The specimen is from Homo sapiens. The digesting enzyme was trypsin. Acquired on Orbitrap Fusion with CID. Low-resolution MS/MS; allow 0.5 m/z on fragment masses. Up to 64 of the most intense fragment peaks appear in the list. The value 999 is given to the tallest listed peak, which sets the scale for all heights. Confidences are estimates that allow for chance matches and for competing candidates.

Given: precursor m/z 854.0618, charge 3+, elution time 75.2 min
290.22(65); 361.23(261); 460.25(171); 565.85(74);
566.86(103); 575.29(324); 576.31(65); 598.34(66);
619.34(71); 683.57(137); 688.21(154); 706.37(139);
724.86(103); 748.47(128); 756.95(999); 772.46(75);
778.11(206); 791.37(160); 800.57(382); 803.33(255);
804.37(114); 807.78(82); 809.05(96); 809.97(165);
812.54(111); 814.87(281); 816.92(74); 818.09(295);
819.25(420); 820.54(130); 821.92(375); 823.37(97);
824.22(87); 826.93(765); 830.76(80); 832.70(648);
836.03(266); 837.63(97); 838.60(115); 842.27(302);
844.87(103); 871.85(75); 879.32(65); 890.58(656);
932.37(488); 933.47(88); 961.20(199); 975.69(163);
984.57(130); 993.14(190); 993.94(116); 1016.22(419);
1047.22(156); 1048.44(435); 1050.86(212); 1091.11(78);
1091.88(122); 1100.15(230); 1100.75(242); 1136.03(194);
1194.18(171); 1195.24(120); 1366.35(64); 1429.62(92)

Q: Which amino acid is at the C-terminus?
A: R (arginine).

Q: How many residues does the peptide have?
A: Residues: 22.

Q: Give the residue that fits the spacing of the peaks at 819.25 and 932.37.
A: The spacing comes out at 113.12. That corresponds to leucine or isoleucine (L/I), residue mass 113.08.

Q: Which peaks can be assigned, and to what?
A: 290.22 -> y2, 361.23 -> y3, 460.25 -> y4, 575.29 -> y5, 576.31 -> y5 iso1, 598.34 -> y11 2+, 619.34 -> b4, 683.57 -> b11 2+ or y13 2+, 688.21 -> y6 or b5-H2O, 706.37 -> b5, 756.95 -> b12 2+, 791.37 -> b13-H2O 2+ or a6, 800.57 -> b13 2+, 803.33 -> y7, 804.37 -> y7 iso1, 814.87 -> y15 2+, 819.25 -> b6, 826.93 -> b14-H2O 2+, 836.03 -> b14 2+, 871.85 -> y16 2+, 879.32 -> b15 2+, 890.58 -> y8, 932.37 -> b7, 933.47 -> b7 iso1, 961.20 -> y9, 984.57 -> b17-H2O 2+, 1048.44 -> y10, 1050.86 -> b18 2+, 1100.75 -> b19 2+, 1136.03 -> b20 2+, 1366.35 -> y13

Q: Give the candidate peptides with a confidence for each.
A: [TMT6plex]-SQSSSLLDM[Oxidation]GNM[Oxidation]SASDLDVADR, probability 0.99

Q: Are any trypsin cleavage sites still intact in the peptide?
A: No missed sites.

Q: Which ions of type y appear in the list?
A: y2, y3, y4, y5, y7, y8, y9, y10, y11, y13, y15 and y16.

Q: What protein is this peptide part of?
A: Exocyst complex component 1 (EXOC1, Q9NV70), residues 487 to 508.

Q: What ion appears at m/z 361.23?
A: m/z 361.23, ion y3, the last 3 residues (ADR), charge 1+.